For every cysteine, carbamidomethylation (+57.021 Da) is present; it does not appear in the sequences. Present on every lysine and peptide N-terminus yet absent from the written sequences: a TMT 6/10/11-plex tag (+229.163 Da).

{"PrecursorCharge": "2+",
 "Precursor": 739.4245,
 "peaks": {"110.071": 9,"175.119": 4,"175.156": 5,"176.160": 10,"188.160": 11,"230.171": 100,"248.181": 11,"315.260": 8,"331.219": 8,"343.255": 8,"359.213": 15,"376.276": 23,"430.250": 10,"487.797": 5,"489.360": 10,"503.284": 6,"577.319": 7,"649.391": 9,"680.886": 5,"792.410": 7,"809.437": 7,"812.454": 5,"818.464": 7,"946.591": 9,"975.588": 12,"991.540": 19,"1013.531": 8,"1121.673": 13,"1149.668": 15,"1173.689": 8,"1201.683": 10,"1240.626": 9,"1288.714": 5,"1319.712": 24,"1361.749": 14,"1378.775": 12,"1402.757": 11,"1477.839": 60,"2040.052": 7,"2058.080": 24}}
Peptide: EAFTNKPNV (0.80)
Fragment assignments: 230.171: tag ion, 1477.839: precursor, 359.213: b1, 1149.668: b6, 1121.673: a6, 430.250: b2, 331.219: a1, 577.319: b3, 792.410: b5, 680.886: b8++

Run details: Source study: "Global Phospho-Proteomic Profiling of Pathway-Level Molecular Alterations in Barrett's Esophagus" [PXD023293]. The specimen is from Homo sapiens. Sample details: material: esophageal biopsy; multiplexed: Barrett's esophagus, paired adjacent normal and non-Barrett's control biopsies. Enzymatic digestion was performed using trypsin. Spectra from Q Exactive HF-X. The peak lists were processed by MaxQuant, which moves fragments of known charge to their 1+ m/z.